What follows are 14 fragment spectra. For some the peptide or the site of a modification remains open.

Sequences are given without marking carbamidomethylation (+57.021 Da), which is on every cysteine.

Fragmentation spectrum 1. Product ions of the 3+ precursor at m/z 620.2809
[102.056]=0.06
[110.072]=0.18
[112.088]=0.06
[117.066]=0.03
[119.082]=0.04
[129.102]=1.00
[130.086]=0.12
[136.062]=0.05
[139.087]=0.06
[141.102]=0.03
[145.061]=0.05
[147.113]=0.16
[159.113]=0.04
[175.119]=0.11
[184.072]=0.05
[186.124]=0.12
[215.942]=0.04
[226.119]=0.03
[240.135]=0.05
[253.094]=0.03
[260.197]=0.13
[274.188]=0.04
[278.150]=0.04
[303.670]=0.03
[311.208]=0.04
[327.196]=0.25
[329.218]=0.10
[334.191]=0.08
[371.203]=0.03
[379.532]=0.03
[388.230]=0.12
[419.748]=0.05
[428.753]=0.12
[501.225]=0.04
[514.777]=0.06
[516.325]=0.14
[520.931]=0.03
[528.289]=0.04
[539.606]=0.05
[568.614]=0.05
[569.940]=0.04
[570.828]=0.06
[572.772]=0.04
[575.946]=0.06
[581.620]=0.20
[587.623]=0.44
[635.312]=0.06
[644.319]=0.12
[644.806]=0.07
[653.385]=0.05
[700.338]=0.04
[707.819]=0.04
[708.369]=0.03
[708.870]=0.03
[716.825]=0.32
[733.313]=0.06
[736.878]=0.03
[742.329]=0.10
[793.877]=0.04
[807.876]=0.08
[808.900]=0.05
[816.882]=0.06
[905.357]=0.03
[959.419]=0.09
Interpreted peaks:
129.102 y1-H2O
587.623 precursor-H3PO4+++
716.825 b16++
147.113 y1
260.197 y2
130.086 y1-NH3
644.319 y13-H3PO4++
428.753 y8-H3PO4++
329.218 y3-H3PO4
807.876 b18-H3PO4++
112.088 imm. R-NH3
514.777 y10-H3PO4++
733.313 b9
102.056 imm. E
145.061 b2
184.072 b3-H2O
808.900 y17-H3PO4++
707.819 b16-H2O++
278.150 y4++
736.878 y15-H3PO4++
905.357 b11
708.870 y14-H3PO4++ isotope
708.369 y14-H3PO4++
117.066 a2
Rank 1: GSGSGKGSDGDGERGKS[Phospho]LK
Estimated probability: 99%

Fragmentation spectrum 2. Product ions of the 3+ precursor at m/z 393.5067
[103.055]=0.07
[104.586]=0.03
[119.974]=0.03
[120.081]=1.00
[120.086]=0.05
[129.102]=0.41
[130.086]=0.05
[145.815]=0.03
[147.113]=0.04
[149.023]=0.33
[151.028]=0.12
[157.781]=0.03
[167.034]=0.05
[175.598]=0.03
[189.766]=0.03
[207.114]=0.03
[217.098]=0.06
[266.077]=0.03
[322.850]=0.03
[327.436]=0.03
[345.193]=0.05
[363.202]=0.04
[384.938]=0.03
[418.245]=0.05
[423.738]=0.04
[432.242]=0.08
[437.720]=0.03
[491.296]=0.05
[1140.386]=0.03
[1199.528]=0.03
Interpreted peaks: none made
Rank 1: not identified

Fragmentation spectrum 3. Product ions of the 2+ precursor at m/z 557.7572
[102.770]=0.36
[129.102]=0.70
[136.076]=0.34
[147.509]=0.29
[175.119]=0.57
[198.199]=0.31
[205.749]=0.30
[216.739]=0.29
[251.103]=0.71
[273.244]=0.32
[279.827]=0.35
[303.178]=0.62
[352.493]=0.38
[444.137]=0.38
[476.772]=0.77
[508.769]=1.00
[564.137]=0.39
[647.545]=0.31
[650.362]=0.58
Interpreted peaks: none made
Rank 1: no confident match

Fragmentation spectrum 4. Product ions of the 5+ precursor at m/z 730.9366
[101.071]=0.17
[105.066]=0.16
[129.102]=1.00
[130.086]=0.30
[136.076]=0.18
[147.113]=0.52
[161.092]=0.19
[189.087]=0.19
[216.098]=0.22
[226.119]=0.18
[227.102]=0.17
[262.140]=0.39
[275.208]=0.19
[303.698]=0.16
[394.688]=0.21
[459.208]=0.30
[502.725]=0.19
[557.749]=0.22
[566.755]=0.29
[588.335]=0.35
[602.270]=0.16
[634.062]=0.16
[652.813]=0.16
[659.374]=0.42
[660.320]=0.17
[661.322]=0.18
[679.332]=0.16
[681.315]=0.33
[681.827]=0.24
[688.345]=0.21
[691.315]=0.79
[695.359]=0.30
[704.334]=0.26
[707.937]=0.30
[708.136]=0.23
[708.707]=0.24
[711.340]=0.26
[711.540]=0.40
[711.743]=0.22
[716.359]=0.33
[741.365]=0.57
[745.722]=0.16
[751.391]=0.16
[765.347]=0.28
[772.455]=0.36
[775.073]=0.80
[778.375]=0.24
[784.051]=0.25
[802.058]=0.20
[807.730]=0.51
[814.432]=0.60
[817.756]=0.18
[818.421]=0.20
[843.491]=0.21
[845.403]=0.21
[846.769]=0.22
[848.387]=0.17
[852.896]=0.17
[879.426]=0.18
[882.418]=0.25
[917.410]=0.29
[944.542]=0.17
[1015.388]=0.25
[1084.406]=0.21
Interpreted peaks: none made
Rank 1: no reliable match

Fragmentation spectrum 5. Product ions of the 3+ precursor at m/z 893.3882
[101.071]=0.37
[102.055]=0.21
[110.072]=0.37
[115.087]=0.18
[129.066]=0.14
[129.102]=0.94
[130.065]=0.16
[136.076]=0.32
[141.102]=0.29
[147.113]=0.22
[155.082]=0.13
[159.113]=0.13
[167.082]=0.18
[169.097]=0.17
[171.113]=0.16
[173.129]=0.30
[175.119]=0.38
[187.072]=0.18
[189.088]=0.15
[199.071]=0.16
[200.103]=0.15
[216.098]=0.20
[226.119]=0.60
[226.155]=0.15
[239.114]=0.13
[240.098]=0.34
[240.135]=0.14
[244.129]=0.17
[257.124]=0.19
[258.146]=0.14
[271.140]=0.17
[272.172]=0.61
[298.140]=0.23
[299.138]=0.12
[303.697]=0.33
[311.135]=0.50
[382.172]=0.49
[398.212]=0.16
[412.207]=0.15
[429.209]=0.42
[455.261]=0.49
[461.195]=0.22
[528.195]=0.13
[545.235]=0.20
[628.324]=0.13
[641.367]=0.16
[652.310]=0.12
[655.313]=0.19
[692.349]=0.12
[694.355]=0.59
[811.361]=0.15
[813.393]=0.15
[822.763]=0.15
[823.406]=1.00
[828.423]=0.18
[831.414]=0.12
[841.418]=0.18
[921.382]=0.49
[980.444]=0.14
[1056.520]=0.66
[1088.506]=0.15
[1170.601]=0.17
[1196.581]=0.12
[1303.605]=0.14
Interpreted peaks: none made
Rank 1: no peptide assigned

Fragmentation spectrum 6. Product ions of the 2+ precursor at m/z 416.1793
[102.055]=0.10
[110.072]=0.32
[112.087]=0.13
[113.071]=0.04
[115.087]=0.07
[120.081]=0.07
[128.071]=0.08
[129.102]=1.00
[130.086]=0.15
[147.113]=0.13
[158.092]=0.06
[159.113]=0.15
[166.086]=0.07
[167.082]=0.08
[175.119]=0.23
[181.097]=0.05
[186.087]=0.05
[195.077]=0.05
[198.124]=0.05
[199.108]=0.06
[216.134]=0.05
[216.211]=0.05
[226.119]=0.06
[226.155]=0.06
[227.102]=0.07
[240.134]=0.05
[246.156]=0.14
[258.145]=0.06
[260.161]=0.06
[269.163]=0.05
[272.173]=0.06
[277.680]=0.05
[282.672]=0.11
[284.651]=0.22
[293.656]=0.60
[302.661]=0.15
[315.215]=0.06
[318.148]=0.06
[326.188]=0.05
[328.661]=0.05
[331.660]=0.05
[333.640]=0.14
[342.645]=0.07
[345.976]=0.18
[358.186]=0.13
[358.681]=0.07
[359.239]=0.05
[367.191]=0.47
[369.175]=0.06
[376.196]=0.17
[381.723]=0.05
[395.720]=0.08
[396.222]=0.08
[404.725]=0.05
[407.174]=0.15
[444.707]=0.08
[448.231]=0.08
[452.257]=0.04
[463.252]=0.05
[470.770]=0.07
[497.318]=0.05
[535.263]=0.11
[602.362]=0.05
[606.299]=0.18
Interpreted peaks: none made
Rank 1: unassigned

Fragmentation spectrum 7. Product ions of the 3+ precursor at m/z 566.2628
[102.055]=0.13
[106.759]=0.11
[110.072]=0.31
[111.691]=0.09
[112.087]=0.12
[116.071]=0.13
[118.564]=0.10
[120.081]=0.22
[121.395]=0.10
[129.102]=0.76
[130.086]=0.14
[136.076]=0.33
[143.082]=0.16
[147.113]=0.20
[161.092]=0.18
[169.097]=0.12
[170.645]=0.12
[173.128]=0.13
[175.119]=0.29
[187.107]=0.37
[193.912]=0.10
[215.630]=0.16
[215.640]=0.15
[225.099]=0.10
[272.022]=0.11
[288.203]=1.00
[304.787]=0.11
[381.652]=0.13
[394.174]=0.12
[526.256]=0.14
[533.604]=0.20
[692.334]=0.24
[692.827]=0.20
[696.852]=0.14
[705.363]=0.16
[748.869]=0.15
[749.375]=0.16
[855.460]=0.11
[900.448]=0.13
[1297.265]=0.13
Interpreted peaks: none made
Rank 1: no reliable match

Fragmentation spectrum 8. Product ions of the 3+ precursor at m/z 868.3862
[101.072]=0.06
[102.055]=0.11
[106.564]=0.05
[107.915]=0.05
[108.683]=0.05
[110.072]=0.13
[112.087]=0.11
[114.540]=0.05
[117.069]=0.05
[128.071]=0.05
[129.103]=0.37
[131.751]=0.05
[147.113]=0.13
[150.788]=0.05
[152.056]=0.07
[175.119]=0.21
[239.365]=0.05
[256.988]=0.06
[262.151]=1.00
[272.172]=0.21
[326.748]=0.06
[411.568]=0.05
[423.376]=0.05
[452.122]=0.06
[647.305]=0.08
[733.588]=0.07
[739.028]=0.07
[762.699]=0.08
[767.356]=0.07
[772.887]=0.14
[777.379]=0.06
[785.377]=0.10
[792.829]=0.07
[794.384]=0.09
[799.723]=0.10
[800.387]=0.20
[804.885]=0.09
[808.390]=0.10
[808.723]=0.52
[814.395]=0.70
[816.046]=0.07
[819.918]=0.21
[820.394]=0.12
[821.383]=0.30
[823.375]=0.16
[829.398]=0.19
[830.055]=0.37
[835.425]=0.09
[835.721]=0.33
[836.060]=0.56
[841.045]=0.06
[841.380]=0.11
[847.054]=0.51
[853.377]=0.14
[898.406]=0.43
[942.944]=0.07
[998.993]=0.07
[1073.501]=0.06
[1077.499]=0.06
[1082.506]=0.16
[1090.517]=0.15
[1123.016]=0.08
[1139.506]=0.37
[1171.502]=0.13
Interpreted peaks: none made
Rank 1: no reliable match

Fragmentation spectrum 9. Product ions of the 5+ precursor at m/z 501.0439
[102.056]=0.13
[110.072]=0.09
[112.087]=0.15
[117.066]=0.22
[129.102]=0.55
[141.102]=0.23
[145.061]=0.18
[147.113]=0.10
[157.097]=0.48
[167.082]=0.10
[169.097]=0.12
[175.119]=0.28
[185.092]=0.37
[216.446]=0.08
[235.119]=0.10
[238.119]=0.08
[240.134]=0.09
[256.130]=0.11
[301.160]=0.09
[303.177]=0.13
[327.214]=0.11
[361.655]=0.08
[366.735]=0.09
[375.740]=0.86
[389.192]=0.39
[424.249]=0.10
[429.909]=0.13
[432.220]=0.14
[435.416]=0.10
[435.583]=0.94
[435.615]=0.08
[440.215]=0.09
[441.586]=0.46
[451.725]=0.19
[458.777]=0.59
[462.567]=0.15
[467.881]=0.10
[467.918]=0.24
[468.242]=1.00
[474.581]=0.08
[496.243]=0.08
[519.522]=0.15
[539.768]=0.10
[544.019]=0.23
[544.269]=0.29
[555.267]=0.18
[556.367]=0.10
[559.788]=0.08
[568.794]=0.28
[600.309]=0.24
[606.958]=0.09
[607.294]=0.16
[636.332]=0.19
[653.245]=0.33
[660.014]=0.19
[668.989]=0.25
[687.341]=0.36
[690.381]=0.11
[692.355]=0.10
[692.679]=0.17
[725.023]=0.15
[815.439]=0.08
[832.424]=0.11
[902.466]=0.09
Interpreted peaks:
687.341 y6
568.794 y10++
175.119 y1
600.309 y5
117.066 a2
145.061 b2
112.087 imm. R-NH3
432.220 y3
303.177 y2
102.056 imm. E
902.466 y8
110.072 imm. H
559.788 y10-H2O++
815.439 y7
Rank 1: GSPS[Phospho]PASVSSGRKSPHSKSPAEQR
Estimated probability: 45%
Runners-up: GSPSPAS[Phospho]VSSGRKSPHSKSPAEQR [15%]; GSPSPASVSSGRKS[Phospho]PHSKSPAEQR [10%]; GSPSPASVS[Phospho]SGRKSPHSKSPAEQR [10%]

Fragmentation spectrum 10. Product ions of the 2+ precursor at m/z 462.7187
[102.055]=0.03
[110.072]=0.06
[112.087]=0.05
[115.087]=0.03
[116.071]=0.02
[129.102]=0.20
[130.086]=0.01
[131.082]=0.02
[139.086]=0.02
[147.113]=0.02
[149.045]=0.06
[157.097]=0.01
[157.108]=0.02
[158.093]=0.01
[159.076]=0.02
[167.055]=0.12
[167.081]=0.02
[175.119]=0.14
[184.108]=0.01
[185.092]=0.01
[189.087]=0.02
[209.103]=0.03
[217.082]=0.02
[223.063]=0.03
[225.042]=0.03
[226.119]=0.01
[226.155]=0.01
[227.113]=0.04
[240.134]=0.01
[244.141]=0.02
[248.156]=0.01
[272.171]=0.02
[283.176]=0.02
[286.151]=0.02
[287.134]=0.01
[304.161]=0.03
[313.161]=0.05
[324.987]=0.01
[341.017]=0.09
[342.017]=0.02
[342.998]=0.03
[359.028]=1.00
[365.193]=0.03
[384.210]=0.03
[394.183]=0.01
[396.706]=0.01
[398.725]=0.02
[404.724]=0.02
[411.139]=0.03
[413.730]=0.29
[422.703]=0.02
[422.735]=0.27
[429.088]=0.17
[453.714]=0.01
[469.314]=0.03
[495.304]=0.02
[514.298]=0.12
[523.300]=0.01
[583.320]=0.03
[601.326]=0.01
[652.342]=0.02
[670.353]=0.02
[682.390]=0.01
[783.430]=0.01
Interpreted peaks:
413.730 precursor-H3PO4++
175.119 y1
514.298 y4
313.161 b3-H3PO4
112.087 imm. R-NH3
583.320 y5-H2O
102.055 imm. E
304.161 y2
411.139 b3
652.342 b6-H3PO4
157.108 y1-H2O
286.151 y2-H2O
523.300 b5-H3PO4
453.714 precursor-H2O++
601.326 y5
158.093 y1-NH3
287.134 y2-NH3
Rank 1: S[Phospho]RSPIER
Estimated probability: 90%

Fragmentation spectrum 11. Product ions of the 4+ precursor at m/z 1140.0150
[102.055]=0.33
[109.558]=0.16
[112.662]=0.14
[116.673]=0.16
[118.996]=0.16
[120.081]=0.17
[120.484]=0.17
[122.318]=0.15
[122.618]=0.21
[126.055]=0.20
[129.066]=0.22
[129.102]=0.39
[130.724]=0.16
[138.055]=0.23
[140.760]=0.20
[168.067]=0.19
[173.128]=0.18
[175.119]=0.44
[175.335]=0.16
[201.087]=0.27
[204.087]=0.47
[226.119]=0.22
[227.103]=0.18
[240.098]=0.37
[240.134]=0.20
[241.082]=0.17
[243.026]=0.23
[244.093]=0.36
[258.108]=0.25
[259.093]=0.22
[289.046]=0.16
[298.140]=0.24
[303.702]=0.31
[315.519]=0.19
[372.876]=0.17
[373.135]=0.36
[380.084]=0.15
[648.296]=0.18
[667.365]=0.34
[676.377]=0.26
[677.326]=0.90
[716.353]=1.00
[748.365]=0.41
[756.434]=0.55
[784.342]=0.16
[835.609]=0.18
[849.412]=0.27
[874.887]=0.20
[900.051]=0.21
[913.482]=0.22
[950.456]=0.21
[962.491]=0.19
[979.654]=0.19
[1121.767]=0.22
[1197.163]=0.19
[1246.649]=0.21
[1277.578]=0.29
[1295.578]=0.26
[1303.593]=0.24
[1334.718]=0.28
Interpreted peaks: none made
Rank 1: none found

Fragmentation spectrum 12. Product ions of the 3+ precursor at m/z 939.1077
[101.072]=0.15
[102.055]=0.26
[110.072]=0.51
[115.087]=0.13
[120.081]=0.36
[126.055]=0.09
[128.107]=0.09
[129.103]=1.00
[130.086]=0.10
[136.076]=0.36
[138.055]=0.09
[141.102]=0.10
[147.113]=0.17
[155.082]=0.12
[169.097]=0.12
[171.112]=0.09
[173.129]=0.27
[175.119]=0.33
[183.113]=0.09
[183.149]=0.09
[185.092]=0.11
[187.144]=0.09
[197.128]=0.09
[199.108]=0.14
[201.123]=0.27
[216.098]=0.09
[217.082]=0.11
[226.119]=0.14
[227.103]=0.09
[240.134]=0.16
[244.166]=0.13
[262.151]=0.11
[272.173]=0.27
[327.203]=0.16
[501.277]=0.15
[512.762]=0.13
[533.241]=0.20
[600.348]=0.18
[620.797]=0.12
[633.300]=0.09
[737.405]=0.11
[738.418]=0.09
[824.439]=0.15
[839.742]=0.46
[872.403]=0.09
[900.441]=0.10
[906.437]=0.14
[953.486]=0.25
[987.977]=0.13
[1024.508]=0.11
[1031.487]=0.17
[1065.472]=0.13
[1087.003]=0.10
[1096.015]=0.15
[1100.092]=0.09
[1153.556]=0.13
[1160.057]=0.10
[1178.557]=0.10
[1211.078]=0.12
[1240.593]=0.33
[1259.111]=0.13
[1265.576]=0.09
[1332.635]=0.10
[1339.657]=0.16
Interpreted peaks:
110.072 imm. H
136.076 imm. Y
175.119 y1
1240.593 y12-H3PO4
201.123 b2
173.129 a2
102.055 imm. E
953.486 y9-H3PO4
600.348 y6-H3PO4
1031.487 y19-H3PO4++
327.203 int. PTK
1339.657 y13-H3PO4
824.439 y8-H3PO4
1096.015 y20-H3PO4++
501.277 y5-H3PO4
199.108 int. TP
1259.111 y23-H3PO4++
1153.556 y11-H3PO4
512.762 y10-H3PO4++
987.977 y18-H3PO4++
620.797 y12-H3PO4++
262.151 y2
1024.508 y10-H3PO4
217.082 int. ES
737.405 y7-H3PO4
1160.057 y21-H3PO4++
183.113 b2-H2O
872.403 y23+++
738.418 y7-H3PO4 isotope
633.300 b11++
171.112 int. GI
1265.576 b11
Rank 1: VTPTKESYTEEIVSEAESHVS[Phospho]GISR
Estimated probability: 90%
Runners-up: VTPTKESYTEEIVSEAESHVSGIS[Phospho]R [5%]

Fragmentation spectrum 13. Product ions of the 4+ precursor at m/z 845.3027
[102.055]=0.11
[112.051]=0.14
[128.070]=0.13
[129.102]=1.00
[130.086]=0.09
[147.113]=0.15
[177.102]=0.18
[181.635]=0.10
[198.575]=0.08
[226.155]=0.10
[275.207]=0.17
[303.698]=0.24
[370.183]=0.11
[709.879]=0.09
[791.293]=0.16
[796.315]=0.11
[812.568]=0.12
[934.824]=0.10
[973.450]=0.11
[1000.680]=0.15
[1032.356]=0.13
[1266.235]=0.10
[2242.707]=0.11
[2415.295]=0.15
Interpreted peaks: none made
Rank 1: no confident match

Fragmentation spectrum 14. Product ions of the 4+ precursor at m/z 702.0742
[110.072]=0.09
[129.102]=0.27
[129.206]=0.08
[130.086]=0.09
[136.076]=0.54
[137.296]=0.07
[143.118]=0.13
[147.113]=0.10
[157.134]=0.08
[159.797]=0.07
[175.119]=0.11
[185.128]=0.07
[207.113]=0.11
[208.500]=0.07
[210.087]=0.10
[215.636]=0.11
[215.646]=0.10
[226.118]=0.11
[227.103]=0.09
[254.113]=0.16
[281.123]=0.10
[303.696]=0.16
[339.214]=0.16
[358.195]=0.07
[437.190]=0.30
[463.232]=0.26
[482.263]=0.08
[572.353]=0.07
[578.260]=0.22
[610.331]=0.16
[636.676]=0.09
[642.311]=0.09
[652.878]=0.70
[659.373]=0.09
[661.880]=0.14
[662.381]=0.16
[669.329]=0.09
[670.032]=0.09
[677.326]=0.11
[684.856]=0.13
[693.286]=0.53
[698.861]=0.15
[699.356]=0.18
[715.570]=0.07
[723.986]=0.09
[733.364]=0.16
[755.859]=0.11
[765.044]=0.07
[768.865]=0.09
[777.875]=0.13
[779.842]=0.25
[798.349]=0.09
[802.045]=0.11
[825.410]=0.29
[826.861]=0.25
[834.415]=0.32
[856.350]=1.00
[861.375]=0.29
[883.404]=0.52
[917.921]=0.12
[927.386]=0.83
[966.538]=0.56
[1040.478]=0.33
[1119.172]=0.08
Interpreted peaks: none made
Rank 1: unknown

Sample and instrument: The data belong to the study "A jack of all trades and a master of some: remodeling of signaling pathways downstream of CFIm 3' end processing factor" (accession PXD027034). Sample species: Homo sapiens. Data acquired on Q Exactive HF.